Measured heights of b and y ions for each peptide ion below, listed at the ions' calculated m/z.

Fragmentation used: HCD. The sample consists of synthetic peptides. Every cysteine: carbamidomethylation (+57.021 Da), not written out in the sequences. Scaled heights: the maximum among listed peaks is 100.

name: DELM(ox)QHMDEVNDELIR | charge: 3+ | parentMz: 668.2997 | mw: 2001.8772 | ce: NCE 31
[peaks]
1. mz: 175.119 relInt: 36 ion: y1
2. mz: 245.077 relInt: 68 ion: b2
3. mz: 288.203 relInt: 16 ion: y2
4. mz: 358.161 relInt: 20 ion: b3
5. mz: 401.287 relInt: 20 ion: y3
6. mz: 530.330 relInt: 35 ion: y4
7. mz: 645.357 relInt: 39 ion: y5
8. mz: 685.822 relInt: 21 ion: y11 2+
9. mz: 759.400 relInt: 100 ion: y6
10. mz: 823.369 relInt: 42 ion: y13 2+
11. mz: 858.468 relInt: 16 ion: y7
12. mz: 879.911 relInt: 32 ion: y14 2+
13. mz: 901.354 relInt: 22 ion: b7
14. mz: 987.511 relInt: 12 ion: y8
15. mz: 1016.381 relInt: 8 ion: b8
16. mz: 1102.537 relInt: 20 ion: y9
17. mz: 1145.424 relInt: 28 ion: b9
18. mz: 1233.578 relInt: 14 ion: y10
19. mz: 1370.637 relInt: 9 ion: y11

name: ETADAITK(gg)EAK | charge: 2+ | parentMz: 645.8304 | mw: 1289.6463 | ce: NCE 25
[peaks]
1. mz: 147.113 relInt: 9 ion: y1
2. mz: 218.150 relInt: 13 ion: y2
3. mz: 231.098 relInt: 14 ion: b2
4. mz: 302.135 relInt: 3 ion: b3
5. mz: 347.193 relInt: 11 ion: y3
6. mz: 417.162 relInt: 7 ion: b4
7. mz: 437.753 relInt: 5 ion: y7 2+
8. mz: 488.199 relInt: 14 ion: b5
9. mz: 495.267 relInt: 8 ion: y8 2+
10. mz: 530.785 relInt: 18 ion: y9 2+
11. mz: 537.259 relInt: 2 ion: b9 2+
12. mz: 581.309 relInt: 8 ion: y10 2+
13. mz: 589.330 relInt: 22 ion: y4
14. mz: 601.283 relInt: 8 ion: b6
15. mz: 690.378 relInt: 100 ion: y5
16. mz: 702.330 relInt: 2 ion: b7
17. mz: 803.462 relInt: 58 ion: y6
18. mz: 874.499 relInt: 35 ion: y7
19. mz: 944.468 relInt: 2 ion: b8
20. mz: 989.526 relInt: 40 ion: y8
21. mz: 1060.563 relInt: 38 ion: y9
22. mz: 1073.511 relInt: 4 ion: b9
23. mz: 1144.548 relInt: 3 ion: b10

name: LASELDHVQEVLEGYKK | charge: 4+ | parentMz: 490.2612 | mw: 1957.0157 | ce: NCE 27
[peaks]
1. mz: 147.113 relInt: 6 ion: y1
2. mz: 185.128 relInt: 36 ion: b2
3. mz: 248.150 relInt: 4 ion: y4 2+
4. mz: 272.160 relInt: 2 ion: b3
5. mz: 275.208 relInt: 4 ion: y2
6. mz: 312.671 relInt: 3 ion: y5 2+
7. mz: 369.213 relInt: 10 ion: y6 2+
8. mz: 401.203 relInt: 1 ion: b4
9. mz: 418.747 relInt: 4 ion: y7 2+
10. mz: 438.271 relInt: 3 ion: y3
11. mz: 483.269 relInt: 2 ion: y8 2+
12. mz: 495.293 relInt: 26 ion: y4
13. mz: 497.254 relInt: 4 ion: b9 2+
14. mz: 519.947 relInt: 7 ion: y13 3+
15. mz: 547.298 relInt: 3 ion: y9 2+
16. mz: 561.775 relInt: 8 ion: b10 2+
17. mz: 562.961 relInt: 5 ion: y14 3+
18. mz: 591.972 relInt: 100 ion: y15 3+
19. mz: 596.832 relInt: 4 ion: y10 2+
20. mz: 611.309 relInt: 3 ion: b11 2+
21. mz: 615.651 relInt: 39 ion: y16 3+
22. mz: 624.335 relInt: 37 ion: y5
23. mz: 665.362 relInt: 9 ion: y11 2+
24. mz: 722.875 relInt: 20 ion: y12 2+
25. mz: 737.419 relInt: 28 ion: y6
26. mz: 779.417 relInt: 43 ion: y13 2+
27. mz: 836.488 relInt: 6 ion: y7
28. mz: 843.938 relInt: 20 ion: y14 2+
29. mz: 887.455 relInt: 12 ion: y15 2+
30. mz: 965.530 relInt: 5 ion: y8
31. mz: 1093.589 relInt: 2 ion: y9
32. mz: 1122.543 relInt: 3 ion: b10
33. mz: 1192.657 relInt: 1 ion: y10
34. mz: 1221.611 relInt: 2 ion: b11

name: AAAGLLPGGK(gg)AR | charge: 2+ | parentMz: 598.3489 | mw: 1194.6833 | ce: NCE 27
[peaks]
1. mz: 143.081 relInt: 1 ion: b2
2. mz: 214.119 relInt: 1 ion: b3
3. mz: 271.140 relInt: 5 ion: b4
4. mz: 350.198 relInt: 7 ion: y6 2+
5. mz: 384.224 relInt: 20 ion: b5
6. mz: 406.741 relInt: 3 ion: y7 2+
7. mz: 497.308 relInt: 14 ion: b6
8. mz: 527.312 relInt: 2 ion: y10 2+
9. mz: 602.337 relInt: 3 ion: y5
10. mz: 699.390 relInt: 100 ion: y6
11. mz: 812.474 relInt: 20 ion: y7
12. mz: 925.558 relInt: 2 ion: y8
13. mz: 982.579 relInt: 4 ion: y9
14. mz: 1053.616 relInt: 1 ion: y10

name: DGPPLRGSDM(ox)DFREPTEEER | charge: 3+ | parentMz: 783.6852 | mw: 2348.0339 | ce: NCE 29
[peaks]
1. mz: 175.119 relInt: 9 ion: y1
2. mz: 304.162 relInt: 20 ion: y2
3. mz: 433.204 relInt: 2 ion: y3
4. mz: 523.249 relInt: 1 ion: y8 2+
5. mz: 596.783 relInt: 100 ion: y9 2+
6. mz: 727.814 relInt: 14 ion: y11 2+
7. mz: 760.347 relInt: 6 ion: y6
8. mz: 780.400 relInt: 5 ion: b8
9. mz: 889.390 relInt: 7 ion: y7
10. mz: 895.427 relInt: 13 ion: b9
11. mz: 958.926 relInt: 2 ion: b17 2+
12. mz: 991.947 relInt: 7 ion: y16 2+
13. mz: 1023.447 relInt: 11 ion: b18 2+
14. mz: 1042.462 relInt: 5 ion: b10
15. mz: 1087.968 relInt: 3 ion: b19 2+
16. mz: 1157.489 relInt: 18 ion: b11

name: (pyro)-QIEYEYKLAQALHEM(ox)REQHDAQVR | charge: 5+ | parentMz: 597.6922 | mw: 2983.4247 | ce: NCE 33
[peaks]
1. mz: 175.119 relInt: 20 ion: y1
2. mz: 225.123 relInt: 53 ion: b2
3. mz: 354.166 relInt: 35 ion: b3
4. mz: 363.188 relInt: 5 ion: y6 2+
5. mz: 402.246 relInt: 5 ion: y3
6. mz: 429.207 relInt: 10 ion: y10 3+
7. mz: 473.283 relInt: 58 ion: y4
8. mz: 517.229 relInt: 4 ion: b4
9. mz: 517.908 relInt: 54 ion: y12 3+
10. mz: 555.602 relInt: 10 ion: y13 3+
11. mz: 569.789 relInt: 22 ion: y9 2+
12. mz: 579.281 relInt: 29 ion: y14 3+
13. mz: 588.310 relInt: 29 ion: y5
14. mz: 616.294 relInt: 38 ion: b15 3+
15. mz: 621.967 relInt: 25 ion: y15 3+
16. mz: 625.309 relInt: 6 ion: b10 2+
17. mz: 643.307 relInt: 34 ion: y10 2+
18. mz: 645.646 relInt: 72 ion: y16 3+
19. mz: 683.341 relInt: 100 ion: y17 3+
20. mz: 707.828 relInt: 41 ion: y11 2+
21. mz: 725.369 relInt: 7 ion: y6
22. mz: 726.039 relInt: 48 ion: y18 3+
23. mz: 776.358 relInt: 64 ion: y12 2+
24. mz: 780.394 relInt: 25 ion: y19 3+
25. mz: 823.408 relInt: 16 ion: y20 3+
26. mz: 832.900 relInt: 23 ion: y13 2+
27. mz: 853.427 relInt: 6 ion: y7
28. mz: 868.418 relInt: 24 ion: y14 2+
29. mz: 932.448 relInt: 8 ion: y15 2+
30. mz: 967.966 relInt: 13 ion: y16 2+
31. mz: 1024.508 relInt: 14 ion: y17 2+
32. mz: 1050.514 relInt: 6 ion: b8

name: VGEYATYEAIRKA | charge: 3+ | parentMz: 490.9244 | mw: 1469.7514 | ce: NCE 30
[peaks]
1. mz: 157.097 relInt: 26 ion: b2
2. mz: 218.150 relInt: 4 ion: y2
3. mz: 279.690 relInt: 3 ion: y5 2+
4. mz: 286.140 relInt: 11 ion: b3
5. mz: 344.211 relInt: 2 ion: y6 2+
6. mz: 374.251 relInt: 12 ion: y3
7. mz: 425.743 relInt: 14 ion: y7 2+
8. mz: 476.267 relInt: 21 ion: y8 2+
9. mz: 487.335 relInt: 10 ion: y4
10. mz: 511.785 relInt: 27 ion: y9 2+
11. mz: 520.240 relInt: 2 ion: b5
12. mz: 558.372 relInt: 29 ion: y5
13. mz: 593.317 relInt: 42 ion: y10 2+
14. mz: 657.838 relInt: 19 ion: y11 2+
15. mz: 686.349 relInt: 100 ion: y12 2+
16. mz: 687.415 relInt: 30 ion: y6
17. mz: 691.359 relInt: 5 ion: b12 2+
18. mz: 850.478 relInt: 33 ion: y7
19. mz: 951.526 relInt: 28 ion: y8
20. mz: 1022.563 relInt: 16 ion: y9
21. mz: 1185.626 relInt: 4 ion: y10

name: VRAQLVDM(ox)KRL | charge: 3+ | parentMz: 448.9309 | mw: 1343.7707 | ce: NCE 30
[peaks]
1. mz: 132.102 relInt: 4 ion: y1
2. mz: 228.140 relInt: 14 ion: b4 2+
3. mz: 256.177 relInt: 2 ion: b2
4. mz: 282.170 relInt: 34 ion: y4 2+
5. mz: 284.682 relInt: 9 ion: b5 2+
6. mz: 288.203 relInt: 8 ion: y2
7. mz: 327.214 relInt: 2 ion: b3
8. mz: 334.216 relInt: 3 ion: b6 2+
9. mz: 339.684 relInt: 10 ion: y5 2+
10. mz: 389.218 relInt: 6 ion: y6 2+
11. mz: 391.730 relInt: 2 ion: b7 2+
12. mz: 416.298 relInt: 12 ion: y3
13. mz: 445.760 relInt: 1 ion: y7 2+
14. mz: 455.272 relInt: 83 ion: b4
15. mz: 545.308 relInt: 1 ion: y9 2+
16. mz: 563.333 relInt: 11 ion: y4
17. mz: 568.357 relInt: 100 ion: b5
18. mz: 667.425 relInt: 10 ion: b6
19. mz: 678.360 relInt: 55 ion: y5
20. mz: 777.429 relInt: 11 ion: y6
21. mz: 782.452 relInt: 29 ion: b7
22. mz: 890.513 relInt: 2 ion: y7

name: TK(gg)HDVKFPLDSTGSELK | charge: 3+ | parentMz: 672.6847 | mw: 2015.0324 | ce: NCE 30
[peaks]
1. mz: 147.113 relInt: 32 ion: y1
2. mz: 241.130 relInt: 11 ion: b3 2+
3. mz: 260.197 relInt: 34 ion: y2
4. mz: 344.193 relInt: 25 ion: b2
5. mz: 412.225 relInt: 8 ion: b6 2+
6. mz: 476.271 relInt: 3 ion: y4
7. mz: 481.252 relInt: 18 ion: b3
8. mz: 485.759 relInt: 52 ion: b7 2+
9. mz: 523.772 relInt: 89 ion: y10 2+
10. mz: 533.293 relInt: 15 ion: y5
11. mz: 534.285 relInt: 22 ion: b8 2+
12. mz: 590.827 relInt: 11 ion: b9 2+
13. mz: 596.279 relInt: 29 ion: b4
14. mz: 597.306 relInt: 28 ion: y11 2+
15. mz: 634.341 relInt: 19 ion: y6
16. mz: 648.341 relInt: 12 ion: b10 2+
17. mz: 661.354 relInt: 12 ion: y12 2+
18. mz: 695.347 relInt: 43 ion: b5
19. mz: 721.373 relInt: 51 ion: y7
20. mz: 742.381 relInt: 6 ion: b12 2+
21. mz: 768.401 relInt: 7 ion: y14 2+
22. mz: 770.891 relInt: 4 ion: b13 2+
23. mz: 814.407 relInt: 9 ion: b14 2+
24. mz: 823.442 relInt: 22 ion: b6
25. mz: 836.400 relInt: 82 ion: y8
26. mz: 836.931 relInt: 50 ion: y15 2+
27. mz: 878.929 relInt: 13 ion: b15 2+
28. mz: 935.471 relInt: 7 ion: b16 2+
29. mz: 949.484 relInt: 53 ion: y9
30. mz: 970.510 relInt: 28 ion: b7
31. mz: 1046.536 relInt: 100 ion: y10
32. mz: 1193.605 relInt: 14 ion: y11

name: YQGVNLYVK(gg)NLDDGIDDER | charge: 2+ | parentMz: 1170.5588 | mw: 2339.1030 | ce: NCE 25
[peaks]
1. mz: 175.119 relInt: 13 ion: y1
2. mz: 292.129 relInt: 21 ion: b2
3. mz: 304.162 relInt: 49 ion: y2
4. mz: 349.151 relInt: 22 ion: b3
5. mz: 419.188 relInt: 19 ion: y3
6. mz: 448.219 relInt: 21 ion: b4
7. mz: 534.215 relInt: 25 ion: y4
8. mz: 562.262 relInt: 16 ion: b5
9. mz: 675.346 relInt: 41 ion: b6
10. mz: 704.321 relInt: 60 ion: y6
11. mz: 751.858 relInt: 2 ion: y12 2+
12. mz: 819.348 relInt: 39 ion: y7
13. mz: 833.389 relInt: 2 ion: y13 2+
14. mz: 838.409 relInt: 26 ion: b7
15. mz: 889.931 relInt: 3 ion: y14 2+
16. mz: 934.375 relInt: 43 ion: y8
17. mz: 937.478 relInt: 24 ion: b8
18. mz: 946.953 relInt: 17 ion: y15 2+
19. mz: 996.487 relInt: 5 ion: y16 2+
20. mz: 1024.998 relInt: 45 ion: y17 2+
21. mz: 1047.459 relInt: 23 ion: y9
22. mz: 1089.027 relInt: 7 ion: y18 2+
23. mz: 1161.502 relInt: 100 ion: y10
24. mz: 1179.616 relInt: 31 ion: b9
25. mz: 1293.659 relInt: 8 ion: b10
26. mz: 1403.640 relInt: 73 ion: y11
27. mz: 1406.743 relInt: 10 ion: b11
28. mz: 1502.708 relInt: 48 ion: y12
29. mz: 1521.770 relInt: 10 ion: b12
30. mz: 1636.797 relInt: 12 ion: b13
31. mz: 1665.771 relInt: 40 ion: y13
32. mz: 1778.856 relInt: 10 ion: y14
33. mz: 1892.898 relInt: 13 ion: y15
34. mz: 1921.929 relInt: 3 ion: b16

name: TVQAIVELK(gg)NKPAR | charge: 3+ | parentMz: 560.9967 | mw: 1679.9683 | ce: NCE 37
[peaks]
1. mz: 172.108 relInt: 18 ion: y3 2+
2. mz: 175.119 relInt: 100 ion: y1
3. mz: 201.123 relInt: 76 ion: b2
4. mz: 246.156 relInt: 12 ion: y2
5. mz: 329.182 relInt: 34 ion: b3
6. mz: 343.209 relInt: 90 ion: y3
7. mz: 414.246 relInt: 11 ion: y6 2+
8. mz: 470.788 relInt: 41 ion: y7 2+
9. mz: 471.304 relInt: 34 ion: y4
10. mz: 535.309 relInt: 46 ion: y8 2+
11. mz: 584.844 relInt: 65 ion: y9 2+
12. mz: 585.347 relInt: 83 ion: y5
13. mz: 641.385 relInt: 22 ion: y10 2+
14. mz: 676.904 relInt: 27 ion: y11 2+
15. mz: 740.933 relInt: 9 ion: y12 2+
16. mz: 827.485 relInt: 66 ion: y6
17. mz: 940.569 relInt: 51 ion: y7
18. mz: 1069.611 relInt: 82 ion: y8
19. mz: 1168.680 relInt: 58 ion: y9
20. mz: 1281.764 relInt: 17 ion: y10

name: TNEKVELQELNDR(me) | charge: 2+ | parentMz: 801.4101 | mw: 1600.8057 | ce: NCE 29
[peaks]
1. mz: 189.135 relInt: 21 ion: y1
2. mz: 216.098 relInt: 17 ion: b2
3. mz: 304.162 relInt: 3 ion: y2
4. mz: 345.140 relInt: 28 ion: b3
5. mz: 418.204 relInt: 9 ion: y3
6. mz: 473.235 relInt: 16 ion: b4
7. mz: 531.289 relInt: 11 ion: y4
8. mz: 572.304 relInt: 44 ion: b5
9. mz: 629.344 relInt: 31 ion: y10 2+
10. mz: 660.331 relInt: 21 ion: y5
11. mz: 693.865 relInt: 28 ion: y11 2+
12. mz: 701.346 relInt: 16 ion: b6
13. mz: 750.886 relInt: 10 ion: y12 2+
14. mz: 788.390 relInt: 36 ion: y6
15. mz: 814.430 relInt: 11 ion: b7
16. mz: 901.474 relInt: 45 ion: y7
17. mz: 942.489 relInt: 9 ion: b8
18. mz: 1030.516 relInt: 100 ion: y8
19. mz: 1071.532 relInt: 5 ion: b9
20. mz: 1129.585 relInt: 86 ion: y9
21. mz: 1257.680 relInt: 15 ion: y10
22. mz: 1413.686 relInt: 5 ion: b12

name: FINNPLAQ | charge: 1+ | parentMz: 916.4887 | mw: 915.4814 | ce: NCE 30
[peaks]
1. mz: 147.076 relInt: 16 ion: y1
2. mz: 218.114 relInt: 31 ion: y2
3. mz: 261.160 relInt: 11 ion: b2
4. mz: 375.203 relInt: 13 ion: b3
5. mz: 428.250 relInt: 100 ion: y4
6. mz: 489.246 relInt: 26 ion: b4
7. mz: 542.293 relInt: 11 ion: y5
8. mz: 586.298 relInt: 15 ion: b5
9. mz: 699.382 relInt: 10 ion: b6
10. mz: 770.420 relInt: 17 ion: b7

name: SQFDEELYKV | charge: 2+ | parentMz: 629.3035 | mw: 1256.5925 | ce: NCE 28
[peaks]
1. mz: 118.086 relInt: 2 ion: y1
2. mz: 216.098 relInt: 71 ion: b2
3. mz: 246.181 relInt: 25 ion: y2
4. mz: 363.166 relInt: 5 ion: b3
5. mz: 409.245 relInt: 14 ion: y3
6. mz: 478.193 relInt: 3 ion: b4
7. mz: 521.758 relInt: 1 ion: y8 2+
8. mz: 522.329 relInt: 7 ion: y4
9. mz: 585.787 relInt: 1 ion: y9 2+
10. mz: 651.371 relInt: 6 ion: y5
11. mz: 736.278 relInt: 3 ion: b6
12. mz: 780.414 relInt: 11 ion: y6
13. mz: 849.362 relInt: 4 ion: b7
14. mz: 895.441 relInt: 29 ion: y7
15. mz: 1012.426 relInt: 3 ion: b8
16. mz: 1042.509 relInt: 100 ion: y8